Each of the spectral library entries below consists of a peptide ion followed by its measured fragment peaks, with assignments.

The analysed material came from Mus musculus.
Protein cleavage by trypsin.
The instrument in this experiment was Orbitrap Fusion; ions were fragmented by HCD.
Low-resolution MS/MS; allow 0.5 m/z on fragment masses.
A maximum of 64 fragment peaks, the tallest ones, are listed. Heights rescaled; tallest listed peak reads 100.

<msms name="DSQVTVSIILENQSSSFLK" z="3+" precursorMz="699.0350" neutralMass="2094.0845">
<productMz>1465.75 1267.66 1266.62 1265.66 1248.61 1154.55 1153.57 1152.57 1136.55 1135.55 1041.48 1040.49 1039.52 1023.53 1022.48 1021.53 944.64 943.51 925.49 912.48 911.41 910.44 893.41 830.44 813.37 812.40 797.47 796.47 795.46 794.44 717.33 695.33 669.37 668.39 613.37 612.37 582.40 581.37 576.72 531.28 514.26 513.22 496.38 495.25 494.31 455.95 430.21 407.14 383.32 331.16 314.17 313.16 282.23 260.30 243.19 227.18 203.13 201.20 199.21 175.13 173.22 147.20 130.10 129.18</productMz>
<h>9 8 21 29 8 19 48 85 11 19 18 54 100 14 29 13 11 17 14 13 43 83 14 11 11 29 12 31 23 37 14 20 24 69 16 38 12 28 12 16 17 24 15 13 19 10 34 23 15 46 18 38 11 18 28 17 18 26 15 18 22 29 14 16</h>
<annotation>"y13" "" "y11 iso1" "y11" "" "" "y10 iso1" "y10" "y10-NH3 iso1" "y10-NH3" "" "y9 iso1" "y9" "y9-NH3 iso1" "y9-NH3" "y9-H2O" "b9 iso1" "b9" "b9-H2O" "" "y8 iso1" "y8" "y8-NH3" "b8" "" "b8-H2O" "y7 iso1" "y7" "" "" "b7" "" "y6 iso1" "y6" "b6-H2O iso1" "b6-H2O" "y5 iso1" "y5" "y10++" "b5" "" "b5-H2O" "" "" "y4" "y8++" "b4" "y3" "" "b3" "" "b3-H2O" "" "y2" "y2-NH3" "" "b2" "" "" "a2" "" "y1" "" "y1-H2O"</annotation>
</msms>
Probability: 99%

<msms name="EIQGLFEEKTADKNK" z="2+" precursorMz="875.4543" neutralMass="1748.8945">
<productMz>1490.68 1489.79 1457.51 1380.71 1379.64 1362.61 1361.67 1345.57 1343.60 1231.62 1230.58 1229.58 1228.53 1210.61 1209.64 1191.58 1171.48 1162.33 1074.46 1073.49 1063.66 1062.44 1046.62 1034.26 979.31 947.56 933.48 911.03 867.64 866.89 866.24 837.85 784.84 769.65 768.49 760.38 754.56 745.58 690.38 681.39 676.41 674.00 665.54 614.97 579.45 541.35 504.29 503.32 428.17 410.19 389.33 371.16 359.04 353.14 276.17 275.22 261.21 244.04 243.11 215.16 197.08 175.13 147.13 129.06</productMz>
<h>5 6 4 6 7 10 9 5 4 4 9 5 4 11 24 4 4 4 4 4 5 6 7 4 4 5 6 4 22 86 100 54 8 10 29 9 18 15 5 5 6 5 10 6 3 7 4 5 7 7 10 5 4 5 5 10 12 5 4 8 4 7 4 11</h>
<annotation>"" "" "" "y12 iso1" "y12" "y12-NH3" "b12" "" "b12-H2O" "" "" "b11-NH3" "" "y10 iso1" "y10" "y10-H2O" "" "" "b9" "" "" "y9" "a9" "" "" "" "y8" "" "" "" "precursor-H2O++" "" "" "" "" "" "y13++" "b13++ or y13-H2O++" "y12++" "" "y6" "" "" "" "" "b5" "y4" "" "b4" "b4-H2O" "y3" "b3" "" "b3-H2O" "" "" "y2" "" "b2" "a2" "" "" "y1" "y1-H2O"</annotation>
</msms>
Probability: 99%

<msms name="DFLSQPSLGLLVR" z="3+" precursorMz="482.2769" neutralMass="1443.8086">
<productMz>1069.72 1052.49 966.63 965.54 947.55 940.37 927.48 910.59 856.57 855.52 854.50 837.57 836.52 832.42 767.57 758.43 757.42 739.51 716.71 702.59 672.30 671.41 670.46 668.00 628.39 609.26 591.31 574.25 573.36 558.30 557.34 500.38 463.28 445.09 427.91 388.23 387.22 376.17 370.29 329.10 311.24 274.19 264.11 262.99 236.11 235.06 216.09 185.10 175.06 167.14 157.14 143.09 129.19</productMz>
<h>2 2 2 3 1 1 1 1 4 28 47 4 11 2 3 10 18 6 4 3 3 16 37 3 4 3 8 6 8 31 100 9 8 7 25 10 33 19 9 7 9 13 8 46 13 98 17 14 22 8 8 10 8</h>
<annotation>"y10" "y10-NH3" "y9-NH3 iso1" "y9-NH3" "" "" "" "" "" "y8 iso1" "y8" "y8-H2O iso1" "y8-H2O" "" "" "y7 iso1" "y7" "y7-H2O" "" "" "" "y6 iso1" "y6" "" "" "" "b5" "" "" "y5 iso1" "y5" "y4" "b4" "" "y8++" "" "y3" "b3" "y7-H2O++ or y3-NH3" "" "" "y2" "" "b2" "" "a2" "" "" "y1" "" "y1-H2O" "" ""</annotation>
</msms>
Probability: 99%

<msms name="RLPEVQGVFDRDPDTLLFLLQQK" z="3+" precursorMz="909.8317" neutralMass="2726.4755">
<productMz>1447.35 1335.29 1329.67 1315.83 1304.09 1302.80 1300.55 1292.55 1291.56 1277.90 1228.24 1227.38 1214.00 1164.15 1163.42 1149.43 1141.77 1107.68 1106.85 1092.74 1080.87 1075.19 1050.38 1047.88 1035.83 977.54 976.74 920.20 904.50 898.50 883.80 863.58 817.12 816.04 812.98 794.02 785.39 737.99 707.68 706.90 701.34 658.63 652.13 651.30 630.39 629.38 516.33 403.12 386.19 385.29 369.12 355.08 299.10 275.16 270.12 258.19 257.21 240.18 157.00 147.03 136.14 130.11 129.09 120.23</productMz>
<h>6 6 7 8 6 6 14 12 24 12 22 60 14 27 75 15 17 37 53 11 9 12 59 11 12 15 69 46 100 12 9 11 12 9 50 11 6 8 11 40 7 6 7 9 8 9 7 10 15 8 6 7 6 14 6 19 14 8 7 12 10 8 8 7</h>
<annotation>"" "" "" "y11" "" "" "" "" "b22++" "" "" "b21++" "" "" "b20++" "" "b10" "" "b19++" "" "" "" "b18++" "" "" "" "b17++" "b16++" "" "" "" "b15++" "" "" "b14++" "y13++" "" "" "" "b12++" "" "y11++" "" "" "" "y5" "y4" "y3" "y3-NH3" "y3-H2O" "" "" "" "y2" "b2" "y2-NH3" "y2-H2O" "" "" "y1" "" "" "a1 or y1-H2O" "immonium F"</annotation>
</msms>
Probability: 99%